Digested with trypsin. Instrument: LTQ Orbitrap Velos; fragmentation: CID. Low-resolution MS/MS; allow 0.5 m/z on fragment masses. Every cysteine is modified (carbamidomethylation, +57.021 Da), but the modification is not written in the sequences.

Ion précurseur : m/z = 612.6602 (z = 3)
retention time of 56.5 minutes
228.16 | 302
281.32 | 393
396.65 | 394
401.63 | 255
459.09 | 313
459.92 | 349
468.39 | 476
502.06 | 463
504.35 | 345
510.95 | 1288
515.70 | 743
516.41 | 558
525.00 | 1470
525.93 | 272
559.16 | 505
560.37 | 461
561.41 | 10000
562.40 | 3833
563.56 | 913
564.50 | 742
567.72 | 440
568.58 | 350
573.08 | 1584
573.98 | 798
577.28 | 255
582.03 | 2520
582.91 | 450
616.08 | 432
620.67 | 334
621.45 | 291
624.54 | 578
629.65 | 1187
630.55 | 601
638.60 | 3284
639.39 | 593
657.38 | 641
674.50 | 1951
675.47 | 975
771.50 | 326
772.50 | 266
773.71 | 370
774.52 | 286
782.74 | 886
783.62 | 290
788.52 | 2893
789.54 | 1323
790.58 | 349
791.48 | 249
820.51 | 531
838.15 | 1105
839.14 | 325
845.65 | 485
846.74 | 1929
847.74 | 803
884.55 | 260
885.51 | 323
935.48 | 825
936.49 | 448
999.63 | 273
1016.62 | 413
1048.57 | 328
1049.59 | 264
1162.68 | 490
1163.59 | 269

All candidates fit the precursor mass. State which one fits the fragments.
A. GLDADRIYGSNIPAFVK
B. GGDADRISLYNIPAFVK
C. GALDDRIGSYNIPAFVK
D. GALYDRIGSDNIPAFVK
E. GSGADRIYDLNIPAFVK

Answer: E
In terms of matched b and y ions, the counts are 10 for A, 12 for B, 11 for C, 12 for D and 17 for E.

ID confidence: 0.99
Peak assignments:
ion	m/z
b9++	468.39
b10++	525.00
y5	561.41
y5 M+1	562.40
b11-H2O++	573.08
b11++	582.03
b12-H2O++	629.65
b12++	638.60
b7	657.38
y6	674.50
y6 M+1	675.47
y7-NH3	771.50
y13++	782.74
y7	788.52
y7 M+1	789.54
b8	820.51
b16++	845.65
y15++	846.74
y8-NH3	884.55
b9	935.48
b9 M+1	936.49
y9-NH3	999.63
y9	1016.62
b10	1048.57
b10 M+1	1049.59